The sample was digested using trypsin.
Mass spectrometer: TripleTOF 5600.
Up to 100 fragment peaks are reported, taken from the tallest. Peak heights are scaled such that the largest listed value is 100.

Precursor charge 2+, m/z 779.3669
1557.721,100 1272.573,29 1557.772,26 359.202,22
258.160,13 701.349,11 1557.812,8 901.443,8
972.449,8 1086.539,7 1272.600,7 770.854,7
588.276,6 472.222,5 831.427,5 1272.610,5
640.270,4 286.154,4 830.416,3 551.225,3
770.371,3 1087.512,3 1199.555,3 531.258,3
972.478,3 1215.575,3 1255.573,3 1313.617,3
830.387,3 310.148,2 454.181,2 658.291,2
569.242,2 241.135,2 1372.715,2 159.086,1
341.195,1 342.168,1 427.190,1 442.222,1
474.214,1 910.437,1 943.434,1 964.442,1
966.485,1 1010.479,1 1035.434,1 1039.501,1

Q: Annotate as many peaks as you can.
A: 1272.573 [y13], 359.202 [y3], 258.160 [a2], 701.349 [y7], 901.443 [y9], 770.854 [precursor-17^2+], 588.276 [y6], 472.222 [b4], 640.270 [b6-17], 286.154 [b2], 770.371 [precursor-18^2+], 1199.555 [b12], 531.258 [y5], 972.478 [y10], 1215.575 [y12], 1255.573 [y13-17], 830.387 [y8], 569.242 [b5-17], 341.195 [y3-18], 442.222 [y9-18^2+]

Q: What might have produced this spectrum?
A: WVGENAAELGGDPSR
Assignment confidence: 99%
Lower-ranked matches: none

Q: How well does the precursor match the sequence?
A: The expected m/z is 779.3682, making the error -1.7 ppm.

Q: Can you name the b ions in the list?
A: b2, b4 and b12.

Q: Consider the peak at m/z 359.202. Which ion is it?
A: m/z 359.202 = y3; the last 3 residues (PSR), charge 1+.